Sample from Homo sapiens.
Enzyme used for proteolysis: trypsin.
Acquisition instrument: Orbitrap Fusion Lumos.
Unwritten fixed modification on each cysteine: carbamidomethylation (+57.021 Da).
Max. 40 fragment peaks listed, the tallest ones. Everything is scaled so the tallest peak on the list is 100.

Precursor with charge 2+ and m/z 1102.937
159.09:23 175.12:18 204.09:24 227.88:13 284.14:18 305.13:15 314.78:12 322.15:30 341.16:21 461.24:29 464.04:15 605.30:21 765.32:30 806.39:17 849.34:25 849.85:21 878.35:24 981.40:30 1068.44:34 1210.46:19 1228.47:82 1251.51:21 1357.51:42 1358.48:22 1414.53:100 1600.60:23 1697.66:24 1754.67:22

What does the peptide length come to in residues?
19 amino acid residues.

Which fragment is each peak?
159.09 (imm(W)) | 175.12 (y1) | 284.14 (internal PW) | 322.15 (a2) | 341.16 (internal GPW) | 461.24 (y4) | 605.30 (y6) | 765.32 (y7) | 849.34 (y15^2) | 981.40 (y9) | 1068.44 (y10) | 1210.46 (y11-H2O) | 1228.47 (y11) | 1357.51 (y12) | 1414.53 (y13) | 1600.60 (b13) | 1697.66 (y15) | 1754.67 (y16)

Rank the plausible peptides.
* WYTGPWGECSSECGSGTQR [99%]